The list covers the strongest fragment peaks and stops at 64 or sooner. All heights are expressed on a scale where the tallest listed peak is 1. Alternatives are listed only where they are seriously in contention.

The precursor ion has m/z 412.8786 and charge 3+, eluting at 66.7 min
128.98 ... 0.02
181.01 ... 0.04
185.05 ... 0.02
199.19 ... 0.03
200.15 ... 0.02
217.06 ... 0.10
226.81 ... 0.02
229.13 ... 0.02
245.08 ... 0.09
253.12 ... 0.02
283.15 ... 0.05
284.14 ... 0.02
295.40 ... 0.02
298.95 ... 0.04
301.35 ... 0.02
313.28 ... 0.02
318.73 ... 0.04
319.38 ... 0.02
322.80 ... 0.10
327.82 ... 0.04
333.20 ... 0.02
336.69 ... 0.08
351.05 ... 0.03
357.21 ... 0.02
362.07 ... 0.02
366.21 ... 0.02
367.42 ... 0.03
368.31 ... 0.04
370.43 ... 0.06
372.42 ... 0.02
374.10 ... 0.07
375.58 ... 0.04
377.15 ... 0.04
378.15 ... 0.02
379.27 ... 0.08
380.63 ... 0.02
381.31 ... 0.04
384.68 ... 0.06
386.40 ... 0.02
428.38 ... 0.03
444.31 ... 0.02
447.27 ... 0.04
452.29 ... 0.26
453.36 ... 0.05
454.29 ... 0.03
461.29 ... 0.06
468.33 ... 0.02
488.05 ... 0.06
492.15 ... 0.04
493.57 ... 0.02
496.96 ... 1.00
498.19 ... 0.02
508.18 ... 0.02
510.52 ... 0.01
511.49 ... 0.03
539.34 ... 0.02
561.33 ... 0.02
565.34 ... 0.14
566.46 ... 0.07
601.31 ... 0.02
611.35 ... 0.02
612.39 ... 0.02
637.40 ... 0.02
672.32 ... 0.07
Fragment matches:
y3 +KFS: 381.31
y4 +A: 452.29
y5 +L: 565.34
y5 2+: 283.15
y6 2+ +A: 318.73
y8 2+ +RE: 461.29
y9 2+ +A: 496.96
y10 2+ +E: 561.33
b2 +DE: 245.08
b6: 672.32
b6 2+: 336.69
a2: 217.06
y4 iso1: 453.36
Peptide: DEAREALAKFS
Confidence: secure, 99%
Elemental formula: C53H85N15O19
Precursor mass error: -0.5 ppm
Share of listed intensity explained: 57%
Bond coverage: 7 of 10
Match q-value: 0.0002
Protein match: Pre-mRNA-processing factor 19 (prp19, O14011)
Position in protein: 123-133
Taxon: Schizosaccharomyces pombe
Measured neutral mass: 1235.614 Da

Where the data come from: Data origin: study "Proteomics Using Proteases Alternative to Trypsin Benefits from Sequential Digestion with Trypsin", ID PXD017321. Material from Schizosaccharomyces pombe OY26 was analysed. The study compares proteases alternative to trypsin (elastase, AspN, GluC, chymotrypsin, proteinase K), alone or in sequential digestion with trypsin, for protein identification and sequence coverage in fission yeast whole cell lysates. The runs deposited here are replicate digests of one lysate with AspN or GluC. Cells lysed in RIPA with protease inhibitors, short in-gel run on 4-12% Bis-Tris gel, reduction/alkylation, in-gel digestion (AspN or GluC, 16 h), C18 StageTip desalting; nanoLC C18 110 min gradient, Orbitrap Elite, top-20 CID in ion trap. Experimental condition: strain: oy26; material: whole cell lysate; extract: in-gel digest with AspN. Proteins were digested with Asp-N. How were the spectra acquired? On LTQ Orbitrap Elite, using CID. Fragment masses are of low resolution, good to about 0.5 m/z.